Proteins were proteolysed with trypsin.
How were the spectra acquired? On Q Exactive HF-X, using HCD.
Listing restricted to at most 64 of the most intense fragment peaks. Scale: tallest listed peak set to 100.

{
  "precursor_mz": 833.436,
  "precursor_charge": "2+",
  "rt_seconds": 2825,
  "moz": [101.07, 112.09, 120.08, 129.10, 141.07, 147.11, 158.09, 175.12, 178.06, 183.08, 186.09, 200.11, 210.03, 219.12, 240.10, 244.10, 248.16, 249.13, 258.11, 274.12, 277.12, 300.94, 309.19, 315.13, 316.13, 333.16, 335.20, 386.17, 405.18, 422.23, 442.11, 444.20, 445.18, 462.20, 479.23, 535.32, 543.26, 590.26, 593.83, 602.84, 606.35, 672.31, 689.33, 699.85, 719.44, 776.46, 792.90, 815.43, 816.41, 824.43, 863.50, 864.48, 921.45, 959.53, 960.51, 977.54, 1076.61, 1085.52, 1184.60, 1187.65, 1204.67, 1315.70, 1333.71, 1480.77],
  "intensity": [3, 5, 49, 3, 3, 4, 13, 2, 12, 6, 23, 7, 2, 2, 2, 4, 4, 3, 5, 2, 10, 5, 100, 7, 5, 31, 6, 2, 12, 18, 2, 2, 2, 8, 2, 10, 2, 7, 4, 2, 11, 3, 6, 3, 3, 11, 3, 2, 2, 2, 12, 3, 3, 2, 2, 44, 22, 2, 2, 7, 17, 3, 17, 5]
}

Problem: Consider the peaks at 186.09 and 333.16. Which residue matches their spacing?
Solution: Here the gap is 147.07, a match for phenylalanine (F) with its residue mass of 147.07.

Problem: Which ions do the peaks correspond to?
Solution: {"Q immonium": 101.07, "F immonium": 120.08, "y(1)-H2O": 129.10, "y(1)": 147.11, "a(2)": 158.09, "b(2)": 186.09, "int(AF)": 219.12, "int(EQ-H2O)": 240.10, "y(2)": 248.16, "int(FE-CO)": 249.13, "int(EQ)": 258.11, "int(FE)": 277.12, "b(3)-NH3": 316.13, "b(3)": 333.16, "y(3)": 335.20, "int(FEQ)": 405.18, "y(4)": 422.23, "b(4)-H2O": 444.20, "b(4)-NH3": 445.18, "b(4)": 462.20, "y(5)": 535.32, "b(5)": 590.26, "y(12)-H2O++": 593.83, "y(12)++": 602.84, "y(6)": 606.35, "b(6)-NH3": 672.31, "b(6)": 689.33, "y(7)": 719.44, "y(8)": 776.46, "parent-H2O++": 824.43, "y(9)": 863.50, "y(10)-H2O": 959.53, "y(10)-NH3": 960.51, "y(10)": 977.54, "y(11)": 1076.61, "y(12)-NH3": 1187.65, "y(12)": 1204.67, "y(13)-H2O": 1315.70, "y(13)": 1333.71}

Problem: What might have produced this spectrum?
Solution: NAFEQVNSGLALSSTK (prob. 99%)

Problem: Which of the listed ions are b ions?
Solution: b2, b3, b4, b5 and b6.

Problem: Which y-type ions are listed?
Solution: y1, y2, y3, y4, y5, y6, y7, y8, y9, y10, y11, y12 and y13.